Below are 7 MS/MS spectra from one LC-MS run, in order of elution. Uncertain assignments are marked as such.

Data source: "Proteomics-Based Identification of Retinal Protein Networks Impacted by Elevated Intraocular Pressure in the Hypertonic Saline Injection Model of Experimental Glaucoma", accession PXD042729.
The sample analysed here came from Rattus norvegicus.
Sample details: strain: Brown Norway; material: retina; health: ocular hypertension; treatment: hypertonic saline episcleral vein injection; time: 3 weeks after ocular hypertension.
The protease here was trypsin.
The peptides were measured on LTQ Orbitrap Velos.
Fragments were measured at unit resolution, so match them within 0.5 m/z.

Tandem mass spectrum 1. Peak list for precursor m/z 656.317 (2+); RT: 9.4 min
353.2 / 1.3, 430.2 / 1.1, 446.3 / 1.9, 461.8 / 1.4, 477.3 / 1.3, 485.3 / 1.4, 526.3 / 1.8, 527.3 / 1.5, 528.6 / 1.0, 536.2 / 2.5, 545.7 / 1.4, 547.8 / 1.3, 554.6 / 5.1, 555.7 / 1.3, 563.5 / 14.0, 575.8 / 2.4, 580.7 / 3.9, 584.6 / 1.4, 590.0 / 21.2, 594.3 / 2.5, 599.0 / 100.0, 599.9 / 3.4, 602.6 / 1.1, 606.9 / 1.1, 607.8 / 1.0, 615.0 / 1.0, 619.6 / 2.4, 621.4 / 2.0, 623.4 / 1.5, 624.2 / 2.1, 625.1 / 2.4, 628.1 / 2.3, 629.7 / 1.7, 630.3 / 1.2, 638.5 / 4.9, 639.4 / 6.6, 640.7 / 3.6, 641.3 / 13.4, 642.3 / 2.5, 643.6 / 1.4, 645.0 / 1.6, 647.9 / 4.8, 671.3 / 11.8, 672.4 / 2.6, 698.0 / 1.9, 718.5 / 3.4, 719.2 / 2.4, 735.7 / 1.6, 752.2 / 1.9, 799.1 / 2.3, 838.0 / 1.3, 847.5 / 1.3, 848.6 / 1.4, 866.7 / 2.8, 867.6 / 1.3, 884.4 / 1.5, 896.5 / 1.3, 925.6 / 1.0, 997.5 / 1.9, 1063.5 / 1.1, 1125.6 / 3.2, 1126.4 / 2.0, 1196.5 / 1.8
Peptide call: RN[Deamidated]SSPQPQTQAP
Certainty: fairly confident, 85%
Could also be: RNSSPQ[Deamidated]PQTQAP (doubtful, 5%)
Localization is not certain.
Formula: C53H86N18O21 | Calculated monoisotopic mass: 1310.6215 Da | Share of listed intensity explained: 62%
Assigned peaks (best match):
ion	m/z
b10++	563.5
b11-H2O++	590.0
b11++	599.0
y6+	641.3
y6+ isotope	642.3
b6+	671.3
b6+ isotope	672.4
y8+	866.7
y8+ isotope	867.6
b10+	1125.6
b10+ isotope	1126.4

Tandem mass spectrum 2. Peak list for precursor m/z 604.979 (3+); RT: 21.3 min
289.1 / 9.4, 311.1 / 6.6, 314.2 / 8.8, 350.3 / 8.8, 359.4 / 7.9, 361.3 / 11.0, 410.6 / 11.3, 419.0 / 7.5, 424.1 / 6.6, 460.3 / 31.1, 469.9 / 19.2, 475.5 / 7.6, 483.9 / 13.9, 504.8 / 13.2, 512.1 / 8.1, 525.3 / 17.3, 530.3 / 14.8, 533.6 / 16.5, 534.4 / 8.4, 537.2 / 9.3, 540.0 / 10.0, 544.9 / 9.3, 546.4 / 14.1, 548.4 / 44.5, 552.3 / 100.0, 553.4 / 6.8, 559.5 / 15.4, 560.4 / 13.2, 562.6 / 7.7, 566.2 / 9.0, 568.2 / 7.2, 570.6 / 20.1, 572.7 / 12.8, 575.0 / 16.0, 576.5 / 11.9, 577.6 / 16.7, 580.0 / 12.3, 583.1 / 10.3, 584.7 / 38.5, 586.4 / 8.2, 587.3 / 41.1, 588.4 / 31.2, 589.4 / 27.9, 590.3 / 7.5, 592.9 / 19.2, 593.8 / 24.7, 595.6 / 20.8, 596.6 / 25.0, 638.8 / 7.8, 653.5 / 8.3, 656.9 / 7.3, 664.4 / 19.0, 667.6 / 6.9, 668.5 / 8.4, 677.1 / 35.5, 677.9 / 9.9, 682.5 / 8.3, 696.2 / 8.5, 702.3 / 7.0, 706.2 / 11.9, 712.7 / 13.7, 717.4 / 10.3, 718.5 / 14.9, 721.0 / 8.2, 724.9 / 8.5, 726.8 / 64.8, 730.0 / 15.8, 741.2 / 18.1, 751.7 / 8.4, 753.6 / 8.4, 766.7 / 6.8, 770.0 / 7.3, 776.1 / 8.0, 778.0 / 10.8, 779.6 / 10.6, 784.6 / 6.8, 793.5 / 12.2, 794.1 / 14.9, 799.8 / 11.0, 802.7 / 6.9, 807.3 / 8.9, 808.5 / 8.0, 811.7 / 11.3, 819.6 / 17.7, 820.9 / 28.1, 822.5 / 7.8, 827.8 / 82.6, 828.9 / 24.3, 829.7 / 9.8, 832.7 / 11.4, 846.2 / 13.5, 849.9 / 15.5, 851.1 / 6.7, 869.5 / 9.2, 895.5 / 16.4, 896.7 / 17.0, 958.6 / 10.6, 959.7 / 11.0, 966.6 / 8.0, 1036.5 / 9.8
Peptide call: SAGPPRTGELEQEVVSR picked at isotope +1
Certainty: confident, 98%
Formula: C75H126N24O28 | Calculated monoisotopic mass: 1810.9173 Da | Share of listed intensity explained: 30%
Assigned peaks:
ion	m/z
y6++	359.4
y3+	361.3
y4+	460.3
b10++	483.9
y9++	544.9
b11++	548.4
y15+++	552.3
b6+	566.2
b13++	677.1
y6+	717.4
b14++	726.8
b15++	776.1
b16++	819.6
y15++	827.8
y7+	846.2
b10+	966.6

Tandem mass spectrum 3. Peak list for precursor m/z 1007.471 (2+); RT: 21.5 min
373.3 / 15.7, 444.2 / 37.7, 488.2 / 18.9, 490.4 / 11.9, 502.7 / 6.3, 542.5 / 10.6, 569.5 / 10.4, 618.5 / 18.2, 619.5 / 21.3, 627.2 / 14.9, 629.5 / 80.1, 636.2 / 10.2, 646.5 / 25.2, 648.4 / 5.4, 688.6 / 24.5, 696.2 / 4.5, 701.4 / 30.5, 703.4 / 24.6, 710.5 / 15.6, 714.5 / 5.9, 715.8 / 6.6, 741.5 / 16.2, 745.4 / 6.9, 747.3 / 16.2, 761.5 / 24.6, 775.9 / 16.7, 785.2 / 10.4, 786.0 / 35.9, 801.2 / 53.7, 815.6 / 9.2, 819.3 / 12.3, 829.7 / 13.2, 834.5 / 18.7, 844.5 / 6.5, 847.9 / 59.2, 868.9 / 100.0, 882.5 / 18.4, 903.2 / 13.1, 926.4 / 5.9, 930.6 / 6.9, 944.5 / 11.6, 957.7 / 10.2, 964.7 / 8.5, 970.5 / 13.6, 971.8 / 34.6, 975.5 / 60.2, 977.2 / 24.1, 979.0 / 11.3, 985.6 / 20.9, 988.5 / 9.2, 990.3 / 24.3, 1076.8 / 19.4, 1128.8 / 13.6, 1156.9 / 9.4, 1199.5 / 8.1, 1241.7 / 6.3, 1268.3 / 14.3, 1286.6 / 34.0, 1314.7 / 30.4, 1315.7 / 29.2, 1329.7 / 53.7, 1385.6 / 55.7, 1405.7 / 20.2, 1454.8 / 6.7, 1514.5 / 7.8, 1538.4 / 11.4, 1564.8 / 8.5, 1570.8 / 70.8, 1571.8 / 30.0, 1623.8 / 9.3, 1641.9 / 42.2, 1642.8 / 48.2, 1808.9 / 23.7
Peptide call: LGKSN[Deamidated]QVEAEAADAGQAPEAG
Certainty: tentative, 55%
Could also be: LGKSNQ[Deamidated]VEAEAADAGQAPEAG (doubtful, 30%)
Localization is not certain.
Assigned peaks (best match):
ion	m/z
y4+	373.3
y5+	444.2
y7+ or b6+	629.5
b7-H2O+	710.5
b16++	786.0
y9+	815.6
y11+	957.7
b11+	1128.8
b12+	1199.5
y14+	1286.6
b13+	1314.7
b13+ isotope	1315.7
y15+	1385.6
b16+	1570.8
b16+ isotope	1571.8
b17-H2O+	1623.8
b17+	1641.9
b17+ isotope	1642.8

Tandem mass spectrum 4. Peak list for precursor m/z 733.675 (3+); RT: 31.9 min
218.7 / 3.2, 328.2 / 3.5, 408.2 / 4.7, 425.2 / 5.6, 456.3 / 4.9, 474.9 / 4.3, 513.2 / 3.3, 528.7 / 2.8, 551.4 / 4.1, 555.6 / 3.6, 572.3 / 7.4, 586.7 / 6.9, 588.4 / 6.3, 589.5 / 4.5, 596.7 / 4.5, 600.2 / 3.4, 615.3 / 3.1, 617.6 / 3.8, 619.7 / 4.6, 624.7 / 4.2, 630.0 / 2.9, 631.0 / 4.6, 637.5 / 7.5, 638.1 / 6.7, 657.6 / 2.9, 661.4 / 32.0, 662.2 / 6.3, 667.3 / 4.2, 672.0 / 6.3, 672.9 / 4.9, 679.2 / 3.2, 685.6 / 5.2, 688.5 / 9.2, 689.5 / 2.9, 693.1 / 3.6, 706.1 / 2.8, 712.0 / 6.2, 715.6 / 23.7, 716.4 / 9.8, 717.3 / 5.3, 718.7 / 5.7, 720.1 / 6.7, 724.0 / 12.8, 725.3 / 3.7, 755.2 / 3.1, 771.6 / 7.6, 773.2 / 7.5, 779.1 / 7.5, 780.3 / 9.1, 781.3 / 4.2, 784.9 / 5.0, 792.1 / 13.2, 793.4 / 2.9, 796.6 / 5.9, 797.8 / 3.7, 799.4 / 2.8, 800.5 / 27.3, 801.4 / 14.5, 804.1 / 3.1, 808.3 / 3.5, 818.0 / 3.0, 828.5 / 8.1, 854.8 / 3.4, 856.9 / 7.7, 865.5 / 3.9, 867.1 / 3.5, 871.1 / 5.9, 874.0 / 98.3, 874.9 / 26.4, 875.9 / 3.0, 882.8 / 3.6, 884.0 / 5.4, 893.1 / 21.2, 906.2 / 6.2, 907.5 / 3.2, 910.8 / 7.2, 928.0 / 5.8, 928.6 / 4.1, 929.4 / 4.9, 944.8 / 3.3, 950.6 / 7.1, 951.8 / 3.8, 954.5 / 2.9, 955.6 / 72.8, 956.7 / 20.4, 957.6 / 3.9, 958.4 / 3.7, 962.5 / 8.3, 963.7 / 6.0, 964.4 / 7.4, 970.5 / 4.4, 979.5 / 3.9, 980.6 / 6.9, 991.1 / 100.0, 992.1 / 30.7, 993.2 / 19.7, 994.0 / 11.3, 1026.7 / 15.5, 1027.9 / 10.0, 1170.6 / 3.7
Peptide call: FAAYFQQGDMESN[Deamidated]GKYITK
Certainty: tentative, 45%
Could also be: FAAYFQ[Deamidated]QGDMESNGKYITK (doubtful, 10%); FAAYFQQ[Deamidated]GDMESNGKYITK (doubtful, 10%)
Localization is not certain.
Assigned peaks (best match):
ion	m/z
b5+	600.2
y17+++	661.4
b12++	688.5
y14++	800.5
a7+	828.5
y15++	874.0
y16++	955.6
y17++	991.1
y18++	1026.7

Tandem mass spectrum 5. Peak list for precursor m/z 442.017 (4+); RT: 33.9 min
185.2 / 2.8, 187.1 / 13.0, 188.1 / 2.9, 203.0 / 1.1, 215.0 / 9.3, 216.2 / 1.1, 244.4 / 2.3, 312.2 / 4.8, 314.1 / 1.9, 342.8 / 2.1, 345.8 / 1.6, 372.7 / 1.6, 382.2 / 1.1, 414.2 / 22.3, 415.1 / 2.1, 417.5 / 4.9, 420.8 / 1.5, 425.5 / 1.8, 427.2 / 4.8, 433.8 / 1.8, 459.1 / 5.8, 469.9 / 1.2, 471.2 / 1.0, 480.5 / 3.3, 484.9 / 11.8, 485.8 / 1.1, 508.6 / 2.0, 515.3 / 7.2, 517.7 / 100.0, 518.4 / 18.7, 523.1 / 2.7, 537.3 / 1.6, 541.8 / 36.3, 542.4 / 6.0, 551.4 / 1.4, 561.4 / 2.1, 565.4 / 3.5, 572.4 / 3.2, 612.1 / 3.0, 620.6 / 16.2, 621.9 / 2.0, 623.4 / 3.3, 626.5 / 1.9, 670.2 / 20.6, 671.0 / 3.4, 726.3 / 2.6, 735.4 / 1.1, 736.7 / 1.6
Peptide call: TLVLVPLLAN[Deamidated]NRERR
Certainty: tentative, 45%
Could also be: TLVLVPLLANN[Deamidated]RERR (doubtful, 35%); TLVLVPLLANNR[Deamidated]ERR (doubtful, 5%); TLVLVPLLANNRER[Deamidated]R (doubtful, 5%)
Localization is not certain.
Assigned peaks (best match):
ion	m/z
a2+	187.1
b2+	215.0
y10+++ or y6-H2O++	414.2
b4+	427.2
y12+++	484.9
y8++	515.3
y13+++	517.7
b10++	518.4
y10++	620.6
b6+	623.4
y11++	670.2
y12++	726.3

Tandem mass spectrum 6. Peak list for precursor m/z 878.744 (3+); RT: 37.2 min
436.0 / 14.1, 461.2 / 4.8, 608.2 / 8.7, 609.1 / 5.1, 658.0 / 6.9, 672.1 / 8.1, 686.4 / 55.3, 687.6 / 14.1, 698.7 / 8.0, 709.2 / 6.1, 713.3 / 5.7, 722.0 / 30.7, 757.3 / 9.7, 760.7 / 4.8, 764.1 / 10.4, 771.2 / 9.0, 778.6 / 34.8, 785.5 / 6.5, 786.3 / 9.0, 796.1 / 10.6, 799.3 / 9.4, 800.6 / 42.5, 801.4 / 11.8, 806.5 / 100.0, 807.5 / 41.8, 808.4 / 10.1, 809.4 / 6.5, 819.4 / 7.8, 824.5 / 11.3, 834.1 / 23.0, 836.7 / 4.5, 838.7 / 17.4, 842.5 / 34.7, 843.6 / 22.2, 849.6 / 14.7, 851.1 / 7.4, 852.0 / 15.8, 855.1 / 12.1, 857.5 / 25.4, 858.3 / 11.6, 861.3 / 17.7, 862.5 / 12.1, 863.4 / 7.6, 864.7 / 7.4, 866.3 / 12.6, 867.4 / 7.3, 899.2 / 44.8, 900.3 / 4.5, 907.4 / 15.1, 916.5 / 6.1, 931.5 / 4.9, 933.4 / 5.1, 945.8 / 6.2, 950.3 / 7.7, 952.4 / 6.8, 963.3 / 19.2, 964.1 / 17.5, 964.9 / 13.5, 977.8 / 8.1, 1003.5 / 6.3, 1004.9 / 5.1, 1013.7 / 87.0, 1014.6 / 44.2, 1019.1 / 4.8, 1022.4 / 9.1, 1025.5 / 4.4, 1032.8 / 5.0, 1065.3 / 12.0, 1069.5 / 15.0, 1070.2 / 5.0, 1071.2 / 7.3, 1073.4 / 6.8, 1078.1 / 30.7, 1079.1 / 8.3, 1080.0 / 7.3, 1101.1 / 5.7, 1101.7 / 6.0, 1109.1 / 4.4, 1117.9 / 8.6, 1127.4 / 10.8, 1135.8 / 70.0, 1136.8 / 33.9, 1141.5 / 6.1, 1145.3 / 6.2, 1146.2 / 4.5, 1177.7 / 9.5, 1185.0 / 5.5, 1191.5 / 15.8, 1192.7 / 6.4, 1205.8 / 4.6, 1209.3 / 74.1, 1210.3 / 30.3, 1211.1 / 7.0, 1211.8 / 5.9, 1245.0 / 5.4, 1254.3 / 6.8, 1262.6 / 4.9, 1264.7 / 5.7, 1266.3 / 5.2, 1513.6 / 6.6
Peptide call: SEM[Oxidation]DETQIQLAGDDVDLPEDLRK picked at isotope +1
Certainty: fairly confident, 90%
Formula: C108H177N29O45S | Calculated monoisotopic mass: 2632.2174 Da | Share of listed intensity explained: 44%
Assigned peaks:
ion	m/z
y7++	436.0
b5+	608.2
y11++	658.0
y12++	686.4
b6+	709.2
y13++	722.0
y6+	757.3
y14++	778.6
y21+++	806.5
y15++	842.5
y22+++	849.6
y16++	899.2
b8-NH3+	933.4
b8+	950.3
y17++	963.3
y18++	1013.7
y19++	1078.1
y20++	1135.8
b10+	1191.5
y21++	1209.3
b11+	1262.6

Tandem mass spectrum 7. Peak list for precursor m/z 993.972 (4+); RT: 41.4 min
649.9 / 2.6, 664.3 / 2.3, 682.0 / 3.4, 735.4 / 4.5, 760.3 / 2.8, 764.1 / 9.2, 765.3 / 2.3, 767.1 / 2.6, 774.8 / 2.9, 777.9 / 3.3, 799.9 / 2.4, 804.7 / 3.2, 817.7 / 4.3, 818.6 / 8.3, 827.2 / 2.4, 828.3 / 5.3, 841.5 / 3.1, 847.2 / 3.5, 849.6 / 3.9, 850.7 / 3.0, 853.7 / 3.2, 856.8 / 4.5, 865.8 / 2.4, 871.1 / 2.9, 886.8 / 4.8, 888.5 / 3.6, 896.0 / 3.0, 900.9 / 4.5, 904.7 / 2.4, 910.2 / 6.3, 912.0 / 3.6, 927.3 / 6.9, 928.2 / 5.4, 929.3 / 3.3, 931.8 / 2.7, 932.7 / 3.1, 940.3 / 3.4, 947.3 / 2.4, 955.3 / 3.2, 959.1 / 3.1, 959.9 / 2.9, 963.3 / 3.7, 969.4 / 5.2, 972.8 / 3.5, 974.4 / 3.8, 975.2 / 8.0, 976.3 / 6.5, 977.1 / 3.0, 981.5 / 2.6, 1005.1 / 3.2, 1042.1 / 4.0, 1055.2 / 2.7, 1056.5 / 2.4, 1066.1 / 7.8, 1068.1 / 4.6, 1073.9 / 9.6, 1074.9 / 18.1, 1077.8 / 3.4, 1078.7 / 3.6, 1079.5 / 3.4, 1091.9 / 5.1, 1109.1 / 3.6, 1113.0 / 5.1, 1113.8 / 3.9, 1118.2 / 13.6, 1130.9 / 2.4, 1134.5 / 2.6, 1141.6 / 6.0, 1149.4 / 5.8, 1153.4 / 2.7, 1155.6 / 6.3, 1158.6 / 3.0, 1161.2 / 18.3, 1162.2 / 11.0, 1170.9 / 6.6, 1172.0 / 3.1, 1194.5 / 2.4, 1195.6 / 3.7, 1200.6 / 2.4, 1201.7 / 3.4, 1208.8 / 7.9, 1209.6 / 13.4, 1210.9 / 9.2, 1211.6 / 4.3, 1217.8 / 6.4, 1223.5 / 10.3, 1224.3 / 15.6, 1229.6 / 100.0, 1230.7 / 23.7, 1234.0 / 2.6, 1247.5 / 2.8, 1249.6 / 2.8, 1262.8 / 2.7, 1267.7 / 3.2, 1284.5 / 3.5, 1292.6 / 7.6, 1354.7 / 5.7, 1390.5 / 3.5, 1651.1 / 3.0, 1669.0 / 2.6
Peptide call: WYNGTDNKNTPVYVSSPTWENHN[Deamidated]GVFSAAGFKDIR
Certainty: tentative, 60%
Could also be: WYN[Deamidated]GTDNKNTPVYVSSPTWENHNGVFSAAGFKDIR (doubtful, 5%); WYNGTDNKNTPVYVSSPTWEN[Deamidated]HNGVFSAAGFKDIR (doubtful, 5%)
Localization is not certain.
Assigned peaks (best match):
ion	m/z
y6+	735.4
y19++	1073.9
y21++	1161.2
b10+	1194.5
b33+++	1229.6
y12+	1267.7